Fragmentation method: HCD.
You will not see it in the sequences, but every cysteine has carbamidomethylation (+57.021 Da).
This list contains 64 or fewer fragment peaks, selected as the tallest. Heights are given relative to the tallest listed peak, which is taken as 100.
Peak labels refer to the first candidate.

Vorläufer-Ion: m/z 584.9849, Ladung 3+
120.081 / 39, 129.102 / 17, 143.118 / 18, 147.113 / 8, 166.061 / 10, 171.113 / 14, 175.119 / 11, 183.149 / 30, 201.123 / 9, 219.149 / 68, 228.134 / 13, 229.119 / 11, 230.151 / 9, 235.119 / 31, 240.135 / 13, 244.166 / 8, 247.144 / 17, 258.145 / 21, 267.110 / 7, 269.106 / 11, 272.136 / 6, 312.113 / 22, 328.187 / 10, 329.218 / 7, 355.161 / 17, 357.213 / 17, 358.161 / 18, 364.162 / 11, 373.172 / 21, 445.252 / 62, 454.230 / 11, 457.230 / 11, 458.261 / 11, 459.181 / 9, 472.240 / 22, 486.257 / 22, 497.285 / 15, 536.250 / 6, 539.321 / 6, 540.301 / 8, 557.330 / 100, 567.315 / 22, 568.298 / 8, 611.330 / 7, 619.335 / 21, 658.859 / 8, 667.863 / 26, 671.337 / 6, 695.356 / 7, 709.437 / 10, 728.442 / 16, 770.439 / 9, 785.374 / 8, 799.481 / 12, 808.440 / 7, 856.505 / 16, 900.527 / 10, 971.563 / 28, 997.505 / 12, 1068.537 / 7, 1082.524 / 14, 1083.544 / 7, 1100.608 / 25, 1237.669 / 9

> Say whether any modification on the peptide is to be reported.
The answer is no.

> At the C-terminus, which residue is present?
Arginine, symbol R.

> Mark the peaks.
175.119 -> y1; 445.252 -> y4; 728.442 -> y7; 799.481 -> y8; 900.527 -> y9; 971.563 -> y10; 1100.608 -> y11; 1237.669 -> y12; 619.335 -> y12(2+); 667.863 -> y13(2+); 247.144 -> b2; 1082.524 -> b11; 272.136 -> y2-NH3; 658.859 -> y13-H2O(2+); 219.149 -> a2; 364.162 -> PHE internal; 373.172 -> EATA internal; 536.250 -> PHEAT internal; 120.081 -> immonium F

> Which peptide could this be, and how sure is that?
FVTAPHEATAGIIGVNR 99%

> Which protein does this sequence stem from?
Clathrin heavy chain 1 (CLTC, Q00610), residues 304 to 320.

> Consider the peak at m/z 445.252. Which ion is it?
The peak at m/z 445.252 comes from y4, that is, the last 4 residues (GVNR), charge 1+.

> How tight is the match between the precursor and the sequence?
The mass error is +0.6 ppm, as the calculated m/z is 584.9846.